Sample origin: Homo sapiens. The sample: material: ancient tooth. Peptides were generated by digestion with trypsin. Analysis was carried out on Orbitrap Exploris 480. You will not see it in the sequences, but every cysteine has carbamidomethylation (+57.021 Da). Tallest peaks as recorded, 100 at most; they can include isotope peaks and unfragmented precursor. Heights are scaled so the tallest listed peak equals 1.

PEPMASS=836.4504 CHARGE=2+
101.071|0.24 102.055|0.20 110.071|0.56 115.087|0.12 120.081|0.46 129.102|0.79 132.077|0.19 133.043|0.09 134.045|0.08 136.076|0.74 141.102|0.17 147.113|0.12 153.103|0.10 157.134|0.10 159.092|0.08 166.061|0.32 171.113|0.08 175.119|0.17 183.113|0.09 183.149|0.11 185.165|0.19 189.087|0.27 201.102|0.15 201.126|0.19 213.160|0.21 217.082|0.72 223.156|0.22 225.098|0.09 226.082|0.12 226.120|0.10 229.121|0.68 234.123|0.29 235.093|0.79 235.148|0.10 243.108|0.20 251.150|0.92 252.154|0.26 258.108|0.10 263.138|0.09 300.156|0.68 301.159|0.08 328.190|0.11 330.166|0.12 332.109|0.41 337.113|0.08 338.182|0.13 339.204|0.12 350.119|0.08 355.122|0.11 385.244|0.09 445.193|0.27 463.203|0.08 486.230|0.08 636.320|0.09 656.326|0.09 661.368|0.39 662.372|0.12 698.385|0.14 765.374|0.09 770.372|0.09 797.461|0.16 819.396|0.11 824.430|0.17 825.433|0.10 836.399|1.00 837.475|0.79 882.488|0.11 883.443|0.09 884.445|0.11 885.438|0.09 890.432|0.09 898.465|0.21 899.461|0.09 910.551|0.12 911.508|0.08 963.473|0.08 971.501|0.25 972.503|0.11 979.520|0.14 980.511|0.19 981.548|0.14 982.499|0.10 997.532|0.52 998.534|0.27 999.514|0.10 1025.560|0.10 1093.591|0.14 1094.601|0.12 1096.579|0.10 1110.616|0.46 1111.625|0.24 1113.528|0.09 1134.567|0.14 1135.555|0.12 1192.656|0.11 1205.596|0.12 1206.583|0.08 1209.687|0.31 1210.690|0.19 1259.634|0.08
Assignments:
102.055  E immonium
134.045  y1
201.126  a2
217.082  y2-18
229.121  b2
235.093  y2
300.156  b3
301.159  b3 M+1
330.166  LDT internal
332.109  y3-18
350.119  y3
445.193  y4-18
463.203  y4
486.230  NENK internal
656.326  b6
770.372  b7
898.465  b8
899.461  b8 M+1
979.520  b9-18
980.511  b9-17
997.532  b9
998.534  b9 M+1
1093.591  b10-17
1094.601  b10-17 M+1
1110.616  b10
1111.625  b10 M+1
1192.656  b11-17
1209.687  b11
1210.690  b11 M+1
Ranked matches:
  IDALNENKVLVLDTD, highly likely
Calculated mass: 1670.8727 Da; Precursor error: +8.1 ppm; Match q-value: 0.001; Protein match: Beta-lactoglobulin (LGB, P02754); Location: 100-114; Species: Bos taurus; Observed mass: 1670.886 Da; Specificity: one end was not made by the enzyme; Stretches of unproven order: I1-D2, L4-E6